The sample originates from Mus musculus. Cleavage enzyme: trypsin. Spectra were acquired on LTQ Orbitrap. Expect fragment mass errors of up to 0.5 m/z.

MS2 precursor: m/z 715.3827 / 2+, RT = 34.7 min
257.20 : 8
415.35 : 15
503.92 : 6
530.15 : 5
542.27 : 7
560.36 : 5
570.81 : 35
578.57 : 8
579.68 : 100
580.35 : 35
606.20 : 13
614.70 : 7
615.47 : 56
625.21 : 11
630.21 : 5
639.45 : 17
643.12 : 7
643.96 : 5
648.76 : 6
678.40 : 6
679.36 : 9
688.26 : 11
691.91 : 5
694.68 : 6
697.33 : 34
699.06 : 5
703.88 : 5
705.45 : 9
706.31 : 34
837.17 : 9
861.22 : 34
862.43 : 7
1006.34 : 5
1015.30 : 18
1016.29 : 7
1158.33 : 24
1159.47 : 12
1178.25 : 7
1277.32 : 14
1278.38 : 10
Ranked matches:
1. SLAPSIHGHDYVK[+6.0201]	0.99
PTMs: a heavy SILAC label on K13
Chemical formula: C58[13C]6H98N18O19
Monoisotopic mass: 1428.7457 Da
Error: +3.6 ppm
Backbone bonds with an ion: 7 of 12
Observed mass: 1428.751 Da
Fragment assignments: 415.35 = y3, 530.15 = y4, 861.22 = y7, 1158.33 = y10, 579.68 = y10++, 615.47 = y11++, 1015.30 = b10, 1178.25 = b11, 1277.32 = b12, 639.45 = b12++, 570.81 = y10-H2O++, 606.20 = y11-H2O++, 688.26 = b7-H2O, 1016.29 = b10 13C, 1159.47 = y10 13C, 1278.38 = b12 13C